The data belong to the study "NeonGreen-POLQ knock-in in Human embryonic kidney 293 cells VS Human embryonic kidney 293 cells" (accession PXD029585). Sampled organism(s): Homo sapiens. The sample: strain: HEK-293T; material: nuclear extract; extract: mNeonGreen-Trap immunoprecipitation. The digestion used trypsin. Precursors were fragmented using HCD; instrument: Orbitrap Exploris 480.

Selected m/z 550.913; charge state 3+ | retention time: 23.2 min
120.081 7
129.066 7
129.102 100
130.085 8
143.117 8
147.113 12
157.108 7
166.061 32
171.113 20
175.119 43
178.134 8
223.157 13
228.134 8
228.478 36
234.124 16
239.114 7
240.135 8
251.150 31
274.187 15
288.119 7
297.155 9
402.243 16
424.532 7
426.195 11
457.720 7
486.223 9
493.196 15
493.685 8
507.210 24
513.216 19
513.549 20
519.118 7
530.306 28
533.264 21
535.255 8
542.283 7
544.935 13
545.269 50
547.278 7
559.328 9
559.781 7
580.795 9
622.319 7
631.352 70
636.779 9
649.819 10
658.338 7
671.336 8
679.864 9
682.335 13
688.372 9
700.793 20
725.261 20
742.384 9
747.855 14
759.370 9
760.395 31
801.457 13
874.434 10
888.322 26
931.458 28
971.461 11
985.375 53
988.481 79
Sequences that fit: {"IHTGEKPYECGECGK": "90%"}
Mods: none
Formula: C69H107N19O24S2
Cleavages seen: 6 of 14
Observed mass: 1649.717 Da
Assignments:
y1-H2O	129.102
y1-NH3	130.085
y1	147.113
a2	223.157
b2	251.150
y9 2+	493.196
y14 3+	513.216
y14 3+ M+1	513.549
y13 2+	700.793
y7	725.261
y8	888.322
y9	985.375